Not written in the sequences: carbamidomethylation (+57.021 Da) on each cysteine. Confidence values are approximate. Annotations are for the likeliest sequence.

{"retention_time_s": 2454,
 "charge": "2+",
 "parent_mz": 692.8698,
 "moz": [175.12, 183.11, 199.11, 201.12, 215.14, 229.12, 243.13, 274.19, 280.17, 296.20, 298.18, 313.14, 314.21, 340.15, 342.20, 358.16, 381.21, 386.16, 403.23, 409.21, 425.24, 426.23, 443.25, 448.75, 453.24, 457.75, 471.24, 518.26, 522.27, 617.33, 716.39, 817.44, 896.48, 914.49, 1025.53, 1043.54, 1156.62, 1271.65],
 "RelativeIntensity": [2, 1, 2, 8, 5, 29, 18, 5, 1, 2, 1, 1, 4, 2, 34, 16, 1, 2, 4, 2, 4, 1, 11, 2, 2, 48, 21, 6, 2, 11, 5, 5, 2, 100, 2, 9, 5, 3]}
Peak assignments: 175.12 y1; 274.19 y2; 403.23 y3; 518.26 y4; 617.33 y5; 716.39 y6; 817.44 y7; 914.49 y8; 457.75 y8²⁺; 1043.54 y9; 522.27 y9²⁺; 1156.62 y10; 1271.65 y11; 229.12 b2; 342.20 b3; 471.24 b4; 896.48 y8-H2O; 448.75 y8-H2O²⁺; 1025.53 y9-H2O; 453.24 b4-H2O; 201.12 a2; 314.21 a3; 443.25 a4; 199.11 int PT; 215.14 int LE-CO; 243.13 int LE; 280.17 int PTV-H2O; 298.18 int PTV; 340.15 int DLE-H2O; 358.16 int DLE
Putative peptide: IDLEPTVVDEVR
Confidence: 0.99
Monoisotopic mass: 1383.7246 Da
Intensity explained: 96%

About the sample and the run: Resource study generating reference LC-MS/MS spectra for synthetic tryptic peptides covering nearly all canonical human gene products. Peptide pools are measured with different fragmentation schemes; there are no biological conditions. Sample details: run type: standard. Fragmented using HCD. Source: synthetic peptides.